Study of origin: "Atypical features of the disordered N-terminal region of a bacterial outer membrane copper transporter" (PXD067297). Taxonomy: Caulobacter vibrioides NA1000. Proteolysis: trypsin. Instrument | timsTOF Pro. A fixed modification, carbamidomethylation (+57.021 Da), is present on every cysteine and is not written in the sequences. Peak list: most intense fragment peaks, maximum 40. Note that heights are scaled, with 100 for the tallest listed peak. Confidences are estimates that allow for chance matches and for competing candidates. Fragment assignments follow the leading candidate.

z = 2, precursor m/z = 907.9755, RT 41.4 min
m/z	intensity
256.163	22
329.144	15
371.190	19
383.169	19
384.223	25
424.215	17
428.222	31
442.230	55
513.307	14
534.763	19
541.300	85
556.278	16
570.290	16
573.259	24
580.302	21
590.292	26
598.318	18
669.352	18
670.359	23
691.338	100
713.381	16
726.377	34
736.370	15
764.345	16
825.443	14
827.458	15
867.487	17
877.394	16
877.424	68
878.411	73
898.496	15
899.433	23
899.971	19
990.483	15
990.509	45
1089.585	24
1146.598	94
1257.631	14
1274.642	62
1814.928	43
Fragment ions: {"y6": 590.292, "y7 +T": 691.338, "y8 +W": 877.424, "y9 +L": 990.509, "y10 +V": 1089.585, "y11 +G": 1146.598, "y12 +Q": 1274.642, "b3 +AAI": 256.163, "b4 +D": 371.190, "b5 +A": 442.230, "b6 +V": 541.300, "b7 +Q": 669.352, "b8 +G": 726.377, "b9 +V": 825.443, "y6-NH3": 573.259, "y12-NH3": 1257.631, "b5-H2O": 424.215, "a6": 513.307, "int VQGV": 384.223}
Matches:
* AAIDAVQGVLWTNNASGK 0.99
Modifications: none
Formula: C79H127N23O26
Theoretical neutral mass: 1813.9323 Da
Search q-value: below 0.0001
Organism: Caulobacter vibrioides
Precursor neutral mass: 1813.936 Da
Order taken from the database: A1-I3, N13-K18